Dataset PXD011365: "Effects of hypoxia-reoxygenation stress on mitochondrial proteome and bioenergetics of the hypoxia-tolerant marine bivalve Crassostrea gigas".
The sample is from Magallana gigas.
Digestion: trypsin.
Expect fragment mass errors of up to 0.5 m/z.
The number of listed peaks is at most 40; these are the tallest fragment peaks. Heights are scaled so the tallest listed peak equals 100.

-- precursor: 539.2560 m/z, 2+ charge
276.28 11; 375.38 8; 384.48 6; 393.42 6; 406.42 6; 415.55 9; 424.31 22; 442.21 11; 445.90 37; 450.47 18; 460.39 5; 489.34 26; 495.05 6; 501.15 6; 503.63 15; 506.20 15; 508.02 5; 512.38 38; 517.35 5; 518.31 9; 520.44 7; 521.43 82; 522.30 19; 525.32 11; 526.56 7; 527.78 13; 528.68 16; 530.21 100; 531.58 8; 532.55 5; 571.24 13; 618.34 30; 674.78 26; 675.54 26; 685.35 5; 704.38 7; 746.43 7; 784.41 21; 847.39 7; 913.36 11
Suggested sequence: ETTQENVEK
Confidence in the match: 99%
Mods: none; Chemical formula: C43H72N12O20; Precursor error: -1.1 ppm; Intensity explained: 41%; Protein match: Uncharacterized protein (CGI_10001806, K1Q6L0)
Peak assignments: 276.28 y2 | 375.38 y3 | 489.34 y4 | 618.34 y5 | 746.43 y6 | 847.39 y7 | 424.31 y7++ | 460.39 b4 | 442.21 b4-H2O | 571.24 b5-H2O | 685.35 b6-H2O | 784.41 b7-H2O | 913.36 b8-H2O | 530.21 precursor-H2O++